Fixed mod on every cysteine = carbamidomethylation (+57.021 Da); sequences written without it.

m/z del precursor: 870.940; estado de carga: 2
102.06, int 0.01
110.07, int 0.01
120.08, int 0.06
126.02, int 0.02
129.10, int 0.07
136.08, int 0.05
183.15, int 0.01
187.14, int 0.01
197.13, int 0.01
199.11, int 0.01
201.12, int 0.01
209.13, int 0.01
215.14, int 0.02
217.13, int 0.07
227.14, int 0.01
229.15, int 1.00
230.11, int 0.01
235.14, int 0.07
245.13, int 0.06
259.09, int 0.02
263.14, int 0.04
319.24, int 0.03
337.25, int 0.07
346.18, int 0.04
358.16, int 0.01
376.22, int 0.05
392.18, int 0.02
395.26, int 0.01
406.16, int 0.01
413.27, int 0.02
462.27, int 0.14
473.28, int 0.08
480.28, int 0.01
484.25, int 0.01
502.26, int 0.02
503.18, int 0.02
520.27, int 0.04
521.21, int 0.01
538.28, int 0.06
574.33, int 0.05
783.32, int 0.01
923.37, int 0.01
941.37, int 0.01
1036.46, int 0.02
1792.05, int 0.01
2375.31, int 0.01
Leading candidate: YVEEFDASLLTPFPL
ID confidence: 0.99
Competing matches: none in contention
Backbone bonds with an ion: 7 of 14
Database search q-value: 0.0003
Order taken from the database: Y1-V2, E4-D6, A7-L10, P14-L15
Fragment matches:
  102.06 imm. E
  120.08 imm. F
  136.08 imm. Y
  187.14 int LT-CO
  197.13 int LT-H2O
  199.11 int TP
  201.12 int SL
  215.14 int LT
  229.15 y2
  235.14 a2
  245.13 b2-H2O
  259.09 int EE
  263.14 b2
  346.18 int TPF
  358.16 int VEE
  376.22 y3
  392.18 b3
  406.16 int EEF
  473.28 y4
  574.33 y5
  783.32 b6
  923.37 b8-H2O
  1036.46 b9-H2O

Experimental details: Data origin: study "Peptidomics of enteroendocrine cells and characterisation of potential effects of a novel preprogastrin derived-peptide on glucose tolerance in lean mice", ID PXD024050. Species: Mus musculus. Sample preparation did not include digestion with a protease. The peptides were measured on Q Exactive.